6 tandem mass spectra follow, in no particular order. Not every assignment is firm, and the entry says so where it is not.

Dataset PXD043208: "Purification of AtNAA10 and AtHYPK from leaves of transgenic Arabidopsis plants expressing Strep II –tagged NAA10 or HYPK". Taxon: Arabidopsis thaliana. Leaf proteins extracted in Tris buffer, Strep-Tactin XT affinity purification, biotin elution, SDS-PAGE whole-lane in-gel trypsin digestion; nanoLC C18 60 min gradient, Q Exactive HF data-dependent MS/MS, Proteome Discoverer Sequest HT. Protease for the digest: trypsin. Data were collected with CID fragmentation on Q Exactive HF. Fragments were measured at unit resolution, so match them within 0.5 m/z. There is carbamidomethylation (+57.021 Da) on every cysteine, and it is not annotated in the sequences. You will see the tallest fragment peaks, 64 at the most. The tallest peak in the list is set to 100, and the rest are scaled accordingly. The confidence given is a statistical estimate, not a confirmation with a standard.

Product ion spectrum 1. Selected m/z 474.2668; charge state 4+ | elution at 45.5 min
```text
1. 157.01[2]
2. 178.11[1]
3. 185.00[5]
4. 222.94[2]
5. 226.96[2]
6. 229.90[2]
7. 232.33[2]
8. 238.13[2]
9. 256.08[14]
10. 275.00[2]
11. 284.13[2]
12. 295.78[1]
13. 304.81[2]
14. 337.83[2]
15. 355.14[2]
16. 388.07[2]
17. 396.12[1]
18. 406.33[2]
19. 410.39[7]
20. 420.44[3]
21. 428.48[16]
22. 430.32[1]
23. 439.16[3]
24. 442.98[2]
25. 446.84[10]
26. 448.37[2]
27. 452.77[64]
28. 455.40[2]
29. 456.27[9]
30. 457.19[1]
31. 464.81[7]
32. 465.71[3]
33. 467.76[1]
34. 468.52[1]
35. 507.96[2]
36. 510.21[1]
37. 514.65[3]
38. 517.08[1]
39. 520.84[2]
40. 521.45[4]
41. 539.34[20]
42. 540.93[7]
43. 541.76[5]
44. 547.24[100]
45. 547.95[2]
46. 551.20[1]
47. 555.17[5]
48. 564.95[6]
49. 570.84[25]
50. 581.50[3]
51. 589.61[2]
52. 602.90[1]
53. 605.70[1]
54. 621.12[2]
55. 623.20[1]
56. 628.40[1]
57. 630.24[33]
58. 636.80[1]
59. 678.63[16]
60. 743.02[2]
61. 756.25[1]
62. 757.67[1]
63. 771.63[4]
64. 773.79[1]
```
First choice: SPAPGEPPFIKVGDKVQK, 99%
Mods: none
Peak annotations:
- y(10)^2, 581.50
- y(11)^2, 630.24
- y(12)^2, 678.63
- y(12)^3, 452.77
- y(13)^2, 743.02
- y(14)^2, 771.63
- y(15)^3, 547.24
- y(16)^3, 570.84
- b(2), 185.00
- b(3), 256.08
- b(5), 410.39
- b(6), 539.34
- y(12)-18^3, 446.84
- b(3)-18, 238.13

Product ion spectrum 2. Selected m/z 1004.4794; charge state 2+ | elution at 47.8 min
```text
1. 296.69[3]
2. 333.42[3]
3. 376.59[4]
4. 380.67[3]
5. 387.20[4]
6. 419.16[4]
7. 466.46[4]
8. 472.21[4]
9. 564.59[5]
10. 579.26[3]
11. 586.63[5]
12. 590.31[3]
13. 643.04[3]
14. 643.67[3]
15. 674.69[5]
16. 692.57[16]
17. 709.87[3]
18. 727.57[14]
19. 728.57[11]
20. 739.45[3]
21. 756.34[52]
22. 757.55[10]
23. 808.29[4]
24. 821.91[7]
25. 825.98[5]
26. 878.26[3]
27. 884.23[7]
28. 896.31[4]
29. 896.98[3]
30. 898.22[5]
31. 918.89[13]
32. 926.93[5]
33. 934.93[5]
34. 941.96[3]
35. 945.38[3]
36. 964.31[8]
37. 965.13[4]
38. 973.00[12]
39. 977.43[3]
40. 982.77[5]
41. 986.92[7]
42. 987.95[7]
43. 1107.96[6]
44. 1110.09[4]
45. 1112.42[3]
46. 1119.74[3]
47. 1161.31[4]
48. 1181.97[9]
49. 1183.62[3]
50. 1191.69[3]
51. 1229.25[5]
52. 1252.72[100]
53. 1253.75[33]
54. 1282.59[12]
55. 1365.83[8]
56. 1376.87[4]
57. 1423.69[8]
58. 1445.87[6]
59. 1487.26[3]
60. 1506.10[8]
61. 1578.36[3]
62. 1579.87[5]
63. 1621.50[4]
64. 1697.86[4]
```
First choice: TAHEM(ox)GIPCVAVYSTIDK, 90%
Mods: oxidation on M5
Peak annotations:
- y(11), 1252.72
- y(12), 1365.83
- y(16)^2, 918.89
- b(7), 756.34
- b(10), 1112.42
- b(11), 1183.62
- b(12), 1282.59
- b(13), 1445.87
- y(11) 13C, 1253.75

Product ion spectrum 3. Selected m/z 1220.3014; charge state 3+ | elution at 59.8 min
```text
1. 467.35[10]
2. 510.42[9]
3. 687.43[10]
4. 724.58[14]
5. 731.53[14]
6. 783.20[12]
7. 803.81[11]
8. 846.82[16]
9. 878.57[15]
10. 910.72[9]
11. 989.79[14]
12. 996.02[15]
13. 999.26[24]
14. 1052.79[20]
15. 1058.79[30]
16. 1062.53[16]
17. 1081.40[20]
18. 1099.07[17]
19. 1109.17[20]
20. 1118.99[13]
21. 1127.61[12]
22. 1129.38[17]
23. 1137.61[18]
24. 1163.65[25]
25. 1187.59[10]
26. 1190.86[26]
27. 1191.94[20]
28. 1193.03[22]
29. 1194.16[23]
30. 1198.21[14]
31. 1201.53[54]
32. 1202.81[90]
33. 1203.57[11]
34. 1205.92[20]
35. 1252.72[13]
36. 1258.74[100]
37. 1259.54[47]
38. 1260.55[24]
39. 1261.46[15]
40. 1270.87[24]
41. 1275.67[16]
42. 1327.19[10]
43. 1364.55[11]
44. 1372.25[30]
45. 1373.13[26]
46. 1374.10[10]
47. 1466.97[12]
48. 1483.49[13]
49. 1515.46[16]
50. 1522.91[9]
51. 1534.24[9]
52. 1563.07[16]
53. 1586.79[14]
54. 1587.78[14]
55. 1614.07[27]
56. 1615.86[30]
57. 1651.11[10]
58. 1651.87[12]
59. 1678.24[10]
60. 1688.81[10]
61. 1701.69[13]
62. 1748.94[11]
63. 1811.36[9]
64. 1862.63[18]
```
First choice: EKDIVKEGQVLCYIEQLGGQIPVESDVSGEIVK, 90%
Mods: only the fixed ones
Peak annotations:
- y(7), 731.53
- y(9)^2, 467.35
- y(10), 1062.53
- y(12), 1258.74
- y(29)^3, 1058.79
- y(31)^2, 1701.69
- b(21)^2, 1201.53
- b(30)^2, 1651.11

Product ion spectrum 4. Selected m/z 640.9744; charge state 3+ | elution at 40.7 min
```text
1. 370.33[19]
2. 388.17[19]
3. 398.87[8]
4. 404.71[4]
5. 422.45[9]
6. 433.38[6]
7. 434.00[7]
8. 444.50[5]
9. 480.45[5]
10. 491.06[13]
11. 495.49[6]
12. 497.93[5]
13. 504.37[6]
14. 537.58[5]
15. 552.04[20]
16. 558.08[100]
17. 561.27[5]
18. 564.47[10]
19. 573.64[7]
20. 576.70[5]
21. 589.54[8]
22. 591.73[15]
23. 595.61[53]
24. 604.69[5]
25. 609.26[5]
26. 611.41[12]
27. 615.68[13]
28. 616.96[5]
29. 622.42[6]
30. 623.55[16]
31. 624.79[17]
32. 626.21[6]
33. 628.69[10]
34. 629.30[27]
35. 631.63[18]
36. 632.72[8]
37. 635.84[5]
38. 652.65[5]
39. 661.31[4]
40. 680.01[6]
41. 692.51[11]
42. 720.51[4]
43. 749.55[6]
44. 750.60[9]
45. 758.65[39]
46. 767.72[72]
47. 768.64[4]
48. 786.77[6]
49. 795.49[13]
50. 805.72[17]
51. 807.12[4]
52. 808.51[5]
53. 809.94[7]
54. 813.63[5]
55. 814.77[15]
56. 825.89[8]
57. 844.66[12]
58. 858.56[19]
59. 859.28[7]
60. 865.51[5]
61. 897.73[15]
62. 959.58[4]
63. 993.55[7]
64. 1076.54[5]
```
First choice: SYHPDVNKDAGAEDKFK, 90%
Mods: none
Peak annotations:
- y(3), 422.45
- y(8), 865.51
- y(8)^2, 433.38
- y(9)^2, 491.06
- y(12)^2, 661.31
- y(14)^2, 767.72
- y(15)^3, 558.08
- b(3), 388.17
- b(10)^2, 564.47
- b(12)^2, 628.69
- b(14)^2, 750.60
- b(15)^2, 814.77
- y(14)-18^2, 758.65
- b(7)-18, 795.49
- y(10)^3 or b(3)-18, 370.33

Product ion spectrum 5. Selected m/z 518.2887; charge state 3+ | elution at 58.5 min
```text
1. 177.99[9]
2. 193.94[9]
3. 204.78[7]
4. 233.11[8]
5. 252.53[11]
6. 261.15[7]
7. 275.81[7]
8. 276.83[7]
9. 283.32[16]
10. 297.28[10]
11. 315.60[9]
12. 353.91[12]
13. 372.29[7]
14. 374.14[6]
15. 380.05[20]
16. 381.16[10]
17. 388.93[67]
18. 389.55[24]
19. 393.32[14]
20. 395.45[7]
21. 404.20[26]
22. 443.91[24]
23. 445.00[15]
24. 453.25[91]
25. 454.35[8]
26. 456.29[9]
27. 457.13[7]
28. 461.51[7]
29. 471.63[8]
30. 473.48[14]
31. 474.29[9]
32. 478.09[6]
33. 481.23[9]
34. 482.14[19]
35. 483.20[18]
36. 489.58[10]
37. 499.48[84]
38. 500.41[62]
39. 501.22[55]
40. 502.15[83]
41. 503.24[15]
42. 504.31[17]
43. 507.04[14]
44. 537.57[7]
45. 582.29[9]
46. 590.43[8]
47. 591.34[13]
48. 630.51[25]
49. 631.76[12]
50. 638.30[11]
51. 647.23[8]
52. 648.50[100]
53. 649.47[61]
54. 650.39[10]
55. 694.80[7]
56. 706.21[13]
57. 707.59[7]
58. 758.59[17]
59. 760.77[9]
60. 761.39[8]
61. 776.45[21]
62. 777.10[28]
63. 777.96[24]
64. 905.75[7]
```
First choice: no peptide assigned

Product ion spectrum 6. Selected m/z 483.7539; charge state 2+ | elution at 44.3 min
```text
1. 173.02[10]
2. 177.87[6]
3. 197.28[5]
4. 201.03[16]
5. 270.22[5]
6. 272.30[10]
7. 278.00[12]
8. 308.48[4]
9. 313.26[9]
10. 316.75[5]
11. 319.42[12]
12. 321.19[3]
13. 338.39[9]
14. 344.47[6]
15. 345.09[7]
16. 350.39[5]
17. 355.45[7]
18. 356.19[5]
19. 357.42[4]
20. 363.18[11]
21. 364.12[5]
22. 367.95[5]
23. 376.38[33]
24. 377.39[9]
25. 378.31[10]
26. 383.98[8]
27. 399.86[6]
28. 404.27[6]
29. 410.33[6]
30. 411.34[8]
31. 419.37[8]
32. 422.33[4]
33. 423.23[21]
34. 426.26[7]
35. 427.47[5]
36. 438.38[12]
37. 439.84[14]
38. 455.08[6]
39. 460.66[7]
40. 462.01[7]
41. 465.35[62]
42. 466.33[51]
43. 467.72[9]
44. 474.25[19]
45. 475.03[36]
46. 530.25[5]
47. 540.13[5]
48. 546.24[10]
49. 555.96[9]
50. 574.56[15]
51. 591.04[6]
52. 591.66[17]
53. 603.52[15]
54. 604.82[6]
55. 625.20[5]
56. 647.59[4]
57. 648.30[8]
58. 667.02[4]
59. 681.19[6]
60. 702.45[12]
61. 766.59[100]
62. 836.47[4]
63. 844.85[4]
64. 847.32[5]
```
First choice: SLYNLGGSR, 50%
Peak annotations:
- y(3), 319.42
- y(4), 376.38
- y(6), 603.52
- y(7), 766.59
- precursor-18^2, 475.03
- y(4) 13C, 377.39